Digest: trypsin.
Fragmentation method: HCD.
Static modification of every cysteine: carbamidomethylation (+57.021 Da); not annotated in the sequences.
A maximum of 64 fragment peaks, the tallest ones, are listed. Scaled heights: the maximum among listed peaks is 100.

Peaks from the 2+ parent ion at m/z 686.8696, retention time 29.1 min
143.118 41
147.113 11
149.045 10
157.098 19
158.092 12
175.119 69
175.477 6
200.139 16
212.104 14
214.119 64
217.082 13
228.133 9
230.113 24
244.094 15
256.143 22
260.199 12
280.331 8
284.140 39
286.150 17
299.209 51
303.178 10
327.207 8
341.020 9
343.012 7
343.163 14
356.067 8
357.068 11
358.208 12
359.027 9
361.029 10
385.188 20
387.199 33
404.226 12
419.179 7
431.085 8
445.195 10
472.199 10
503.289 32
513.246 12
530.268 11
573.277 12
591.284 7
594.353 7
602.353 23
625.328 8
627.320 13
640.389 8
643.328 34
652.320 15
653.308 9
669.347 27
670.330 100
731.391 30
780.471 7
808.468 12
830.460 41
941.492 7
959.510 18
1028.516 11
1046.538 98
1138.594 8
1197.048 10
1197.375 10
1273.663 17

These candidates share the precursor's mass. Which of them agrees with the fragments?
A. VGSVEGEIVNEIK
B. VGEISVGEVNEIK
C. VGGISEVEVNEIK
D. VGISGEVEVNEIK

C, which is VGGISEVEVNEIK. For the b and y ions, the match counts are 6 for A, 7 for B, 12 for C and 9 for D.

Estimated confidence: confident, 99%
Explained peaks:
1046.54	y9
214.12	b3
299.21	a4
830.46	y7
503.29	y4
731.39	y6
602.35	y5
157.10	b2
959.51	y8
1273.66	y12
343.16	internal-EVN
260.20	y2
147.11	y1
1028.52	y9-H2O
445.20	internal-SEVE
228.13	internal-GGI
327.21	b4
941.49	y8-H2O